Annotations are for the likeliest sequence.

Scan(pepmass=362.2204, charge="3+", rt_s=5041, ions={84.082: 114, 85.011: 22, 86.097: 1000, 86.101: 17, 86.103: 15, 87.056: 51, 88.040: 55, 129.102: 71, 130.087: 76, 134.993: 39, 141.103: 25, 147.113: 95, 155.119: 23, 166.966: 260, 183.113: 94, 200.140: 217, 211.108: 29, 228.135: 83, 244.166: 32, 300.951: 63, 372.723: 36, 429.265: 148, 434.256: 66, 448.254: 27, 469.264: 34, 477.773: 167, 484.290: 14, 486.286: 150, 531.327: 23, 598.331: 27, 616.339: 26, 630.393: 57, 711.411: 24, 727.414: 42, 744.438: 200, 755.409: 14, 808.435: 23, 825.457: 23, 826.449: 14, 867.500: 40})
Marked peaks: 84.082 K-NH3 immonium; 86.097 L/I immonium; 87.056 N immonium; 88.040 D immonium; 129.102 y1-H2O+; 130.087 y1-NH3+; 147.113 y1+; 200.140 a2+; 211.108 b2-NH3+; 228.135 b2+; 372.723 y6++; 429.265 y7++; 477.773 y8-NH3++; 484.290 VRLD internal; 486.286 y8++; 531.327 y4+; 630.393 y5+; 727.414 y6-NH3+; 744.438 y6+
Call: INLNVRLDK, probability 99%
Intensity explained: 74% | Cleavages seen: 6 of 8 | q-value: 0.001 | Observed mass: 1083.639 Da

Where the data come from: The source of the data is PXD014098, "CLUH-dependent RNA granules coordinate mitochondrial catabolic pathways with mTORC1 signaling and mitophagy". Sample organism: Mus musculus. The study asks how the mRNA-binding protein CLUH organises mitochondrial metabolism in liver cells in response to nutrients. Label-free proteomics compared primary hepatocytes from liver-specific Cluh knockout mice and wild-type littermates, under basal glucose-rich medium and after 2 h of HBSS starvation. Conditions of this sample: material: primary hepatocytes; genotype: liver-specific Cluh knockout. The sample was digested using trypsin. Instrument used: Q Exactive. Fragmentation used: HCD.